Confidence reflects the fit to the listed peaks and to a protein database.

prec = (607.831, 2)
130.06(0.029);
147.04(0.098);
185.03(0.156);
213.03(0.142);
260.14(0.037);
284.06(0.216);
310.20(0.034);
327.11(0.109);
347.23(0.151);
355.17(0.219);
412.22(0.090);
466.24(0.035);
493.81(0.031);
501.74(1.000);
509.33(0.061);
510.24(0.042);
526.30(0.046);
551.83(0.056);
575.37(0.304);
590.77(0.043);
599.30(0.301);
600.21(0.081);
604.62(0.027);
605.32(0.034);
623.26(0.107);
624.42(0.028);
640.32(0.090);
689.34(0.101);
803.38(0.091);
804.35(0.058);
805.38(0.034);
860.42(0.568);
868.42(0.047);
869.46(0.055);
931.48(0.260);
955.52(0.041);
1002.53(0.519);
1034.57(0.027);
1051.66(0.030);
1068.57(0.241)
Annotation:
| m/z | ion |
|---|---|
| 147.04 | y1 |
| 260.14 | y2 |
| 347.23 | y3 |
| 575.37 | y5 |
| 689.34 | y6 |
| 803.38 | y7 |
| 860.42 | y8 |
| 931.48 | y9 |
| 466.24 | y9++ |
| 1002.53 | y10 |
| 501.74 | y10++ |
| 213.03 | b2 |
| 284.06 | b3 |
| 355.17 | b4 |
| 412.22 | b5 |
| 526.30 | b6 |
| 640.32 | b7 |
| 868.42 | b9 |
| 955.52 | b10 |
| 1068.57 | b11 |
| 130.06 | y1-NH3 |
| 509.33 | b6-NH3 |
| 623.26 | b7-NH3 |
| 1051.66 | b11-NH3 |
| 185.03 | a2 |
| 327.11 | a4 |
| 599.30 | precursor-H2O++ |
| 624.42 | b7-NH3 isotope |
| 804.35 | y7 isotope |
Top hit: LVAAGNNPMSIK (confident, 99%)
Mods: none | Molecular formula: C52H91N15O16S | Monoisotopic mass: 1213.6489 Da | Matched intensity: 92% | Protein: Chaperonin GroEL (groEL, S7TX77) | Organism: Desulfococcus multivorans | Residues whose order the peaks leave open: L1-V2, P8-M9

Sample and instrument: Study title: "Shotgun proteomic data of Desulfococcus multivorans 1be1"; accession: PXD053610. Sample origin: Desulfococcus multivorans DSM 2059. Sample conditions: strain: 1be1 (DSM 2059); material: cells; extract: whole-cell lysate, tryptic digest (soluble proteins, shotgun). Enzymatic digestion was performed using trypsin. Spectra were acquired on Bruker Daltonics amaZon series. Low-resolution MS/MS; allow 0.5 m/z on fragment masses.